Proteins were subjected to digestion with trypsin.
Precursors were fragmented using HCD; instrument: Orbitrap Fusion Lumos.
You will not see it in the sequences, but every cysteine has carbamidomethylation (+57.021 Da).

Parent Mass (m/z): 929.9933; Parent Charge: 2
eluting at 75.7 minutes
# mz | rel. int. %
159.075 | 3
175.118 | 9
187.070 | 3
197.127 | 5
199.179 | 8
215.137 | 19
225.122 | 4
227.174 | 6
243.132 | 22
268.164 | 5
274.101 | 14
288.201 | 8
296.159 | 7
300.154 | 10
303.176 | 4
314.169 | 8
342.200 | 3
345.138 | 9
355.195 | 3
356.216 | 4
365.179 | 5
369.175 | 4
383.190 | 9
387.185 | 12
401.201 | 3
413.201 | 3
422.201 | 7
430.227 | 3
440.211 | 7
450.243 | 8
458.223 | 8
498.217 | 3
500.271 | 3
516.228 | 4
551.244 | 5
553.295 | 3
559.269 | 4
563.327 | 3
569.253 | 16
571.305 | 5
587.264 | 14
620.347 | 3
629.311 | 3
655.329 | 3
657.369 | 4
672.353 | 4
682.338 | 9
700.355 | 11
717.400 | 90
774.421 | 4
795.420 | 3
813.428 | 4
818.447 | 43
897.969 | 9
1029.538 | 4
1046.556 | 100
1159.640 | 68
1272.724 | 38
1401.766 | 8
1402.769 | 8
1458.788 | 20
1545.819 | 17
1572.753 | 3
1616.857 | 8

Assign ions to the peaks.
| m/z | ion |
|---|---|
| 1046.556 | y9 |
| 717.400 | y6 |
| 1159.640 | y10 |
| 818.447 | y7 |
| 1272.724 | y11 |
| 243.132 | b2 |
| 1458.788 | y13 |
| 215.137 | a2 |
| 1545.819 | y14 |
| 569.253 | b6-H2O |
| 587.264 | b6 |
| 274.101 | int. SGE |
| 387.185 | int. SGEL |
| 300.154 | int. GEL |
| 345.138 | int. ASGE |
| 383.190 | b4-H2O |
| 682.338 | b7-H2O |
| 175.118 | y1 |
| 450.243 | y3 |
| 199.179 | int. LI-CO |
| 1402.769 | y12 13C |
| 314.169 | b3 |
| 1401.766 | y12 |
| 458.223 | b5 |
| 1616.857 | y15 |
| 440.211 | b5-H2O |
| 296.159 | b3-H2O |
| 227.174 | int. LI |
| 268.164 | int. PGL |
| 559.269 | a6 |
| 1029.538 | y9-NH3 |
| 303.176 | y2 |
| 225.122 | b2-H2O |
| 813.428 | b8 |
| 356.216 | int. ELI |
| 620.347 | y5 |
| 187.070 | int. GE |
| 795.420 | b8-H2O |
| 401.201 | b4 |
| 159.075 | int. AS |
| 563.327 | y4 |
| 342.200 | int. LID |
| 430.227 | a5 |

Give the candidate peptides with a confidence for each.
ELASGELIDLTPGLFQR (high)